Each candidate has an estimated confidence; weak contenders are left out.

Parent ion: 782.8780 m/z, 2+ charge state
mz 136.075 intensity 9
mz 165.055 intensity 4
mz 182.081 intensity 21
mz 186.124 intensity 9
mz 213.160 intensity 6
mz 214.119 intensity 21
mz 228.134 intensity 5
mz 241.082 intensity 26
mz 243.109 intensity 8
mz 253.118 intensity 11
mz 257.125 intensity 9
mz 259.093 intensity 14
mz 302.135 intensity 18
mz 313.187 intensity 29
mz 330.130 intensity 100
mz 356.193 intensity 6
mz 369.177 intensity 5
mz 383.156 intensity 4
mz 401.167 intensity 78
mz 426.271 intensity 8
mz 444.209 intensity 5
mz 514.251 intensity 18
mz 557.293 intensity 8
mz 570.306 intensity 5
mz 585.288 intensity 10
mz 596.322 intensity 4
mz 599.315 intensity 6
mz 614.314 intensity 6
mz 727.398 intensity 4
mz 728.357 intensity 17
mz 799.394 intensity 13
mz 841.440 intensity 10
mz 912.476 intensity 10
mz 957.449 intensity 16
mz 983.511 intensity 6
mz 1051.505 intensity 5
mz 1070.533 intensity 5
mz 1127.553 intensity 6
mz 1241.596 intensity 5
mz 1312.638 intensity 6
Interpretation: (+42.01)-TDAAIAEKDLGNAAY [99%]
Modifications: acetylation on the N-terminus
Molecular formula: C67H105N17O26
Monoisotopic mass: 1563.7417 Da
Error: -0.1 ppm
Matched intensity: 70%
Bonds covered: 11 of 14
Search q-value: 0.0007
From protein: Stress-induced-phosphoprotein 1 (sti-1, O16259)
Species: Caenorhabditis elegans
Interpreted peaks: [(182.081, "y1"), (253.118, "y2"), (1051.505, "y10"), (259.093, "b2"), (330.130, "b3"), (401.167, "b4"), (514.251, "b5"), (585.288, "b6"), (957.449, "b9"), (1070.533, "b10"), (1127.553, "b11"), (1241.596, "b12"), (1312.638, "b13"), (241.082, "b2-H2O"), (383.156, "b4-H2O"), (302.135, "a3"), (557.293, "a6"), (243.109, "internal GNA"), (257.125, "internal NAA"), (356.193, "internal LGNA"), (444.209, "internal AEKD"), (136.075, "imm(Y)")]

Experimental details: The analysed material came from Caenorhabditis elegans. Proteins were cut into peptides with chymotrypsin.